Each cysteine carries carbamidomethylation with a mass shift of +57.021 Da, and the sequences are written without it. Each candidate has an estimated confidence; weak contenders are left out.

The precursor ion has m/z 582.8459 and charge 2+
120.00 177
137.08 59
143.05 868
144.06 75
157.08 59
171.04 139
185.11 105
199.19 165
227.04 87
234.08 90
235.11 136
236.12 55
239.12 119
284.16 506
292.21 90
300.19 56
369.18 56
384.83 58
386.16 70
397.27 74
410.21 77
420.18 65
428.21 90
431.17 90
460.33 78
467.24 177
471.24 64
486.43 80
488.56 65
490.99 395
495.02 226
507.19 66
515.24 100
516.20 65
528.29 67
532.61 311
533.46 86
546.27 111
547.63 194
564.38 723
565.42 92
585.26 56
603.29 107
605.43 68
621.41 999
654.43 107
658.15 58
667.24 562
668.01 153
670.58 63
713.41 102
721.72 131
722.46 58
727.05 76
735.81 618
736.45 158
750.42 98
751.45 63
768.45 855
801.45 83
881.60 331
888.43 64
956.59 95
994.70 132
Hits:
#1 GILLFGPPGTGK(+8.01) [99%]
Explained intensity: 49%
Peaks accounted for:
467.24 y5
564.38 y6
621.41 y7
768.45 y8
384.83 y8++
881.60 y9
994.70 y10
171.04 b2
284.16 b3
397.27 b4
137.08 y1-H2O
546.27 y6-H2O
603.29 y7-H2O
750.42 y8-H2O
143.05 a2
120.00 Imm-F
565.42 y6 M+1

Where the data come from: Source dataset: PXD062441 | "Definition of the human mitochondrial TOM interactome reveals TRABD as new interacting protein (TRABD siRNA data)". The origin of the sample is Homo sapiens. Conditions of this sample: strain: HEK293 Flp-In T-REx; material: whole cell lysate; medium: SILAC DMEM high glucose with 10% dialyzed FBS; time: 72 h after siRNA transfection; silac mix: TRABD siRNA versus non-targeting siRNA. The proteins underwent trypsin digestion. Instrument used: Orbitrap Ascend. Fragmentation used: HCD. Fragment tolerance: 0.5 m/z.